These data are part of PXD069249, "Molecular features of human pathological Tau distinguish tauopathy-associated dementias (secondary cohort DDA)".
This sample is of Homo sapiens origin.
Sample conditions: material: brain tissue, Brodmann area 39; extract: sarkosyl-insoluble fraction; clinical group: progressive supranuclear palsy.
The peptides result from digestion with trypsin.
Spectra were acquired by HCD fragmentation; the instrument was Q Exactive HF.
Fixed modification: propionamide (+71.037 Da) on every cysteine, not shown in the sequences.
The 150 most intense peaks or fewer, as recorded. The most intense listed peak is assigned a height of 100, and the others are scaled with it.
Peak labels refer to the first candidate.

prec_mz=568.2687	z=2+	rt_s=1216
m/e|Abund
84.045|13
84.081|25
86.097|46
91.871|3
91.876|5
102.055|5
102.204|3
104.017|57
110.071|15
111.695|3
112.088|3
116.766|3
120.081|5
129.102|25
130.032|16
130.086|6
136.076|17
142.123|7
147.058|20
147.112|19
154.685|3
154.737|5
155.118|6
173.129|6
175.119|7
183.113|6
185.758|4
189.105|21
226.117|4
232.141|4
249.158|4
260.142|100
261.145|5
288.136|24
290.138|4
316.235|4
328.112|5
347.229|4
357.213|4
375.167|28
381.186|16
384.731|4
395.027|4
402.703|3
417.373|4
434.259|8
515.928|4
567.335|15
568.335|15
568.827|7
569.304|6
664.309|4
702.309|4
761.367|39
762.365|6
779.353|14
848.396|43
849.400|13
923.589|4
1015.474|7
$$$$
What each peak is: 84.08 (K-NH3 immonium); 86.10 (L/I immonium); 129.10 (y1-H2O); 130.09 (y1-NH3); 147.06 (a1); 147.11 (y1); 260.14 (a2); 261.15 (a2+i); 288.14 (b2); 328.11 (int. PDD); 347.23 (y3); 375.17 (b3); 381.19 (y7^2); 434.26 (y4); 664.31 (y6); 761.37 (y7); 762.37 (y7+i); 848.40 (y8); 849.40 (y8+i)
Possible peptides:
* CLSPDDSTVK (99%)
Explained intensity: 57% | Backbone bonds with an ion: 6 of 9 | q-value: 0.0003 | Source protein: Microtubule-associated protein 1A (MAP1A, P78559) | Location: 984-993 | Taxon: Homo sapiens | Residues the ladder does not order: C1-L2, T8-V9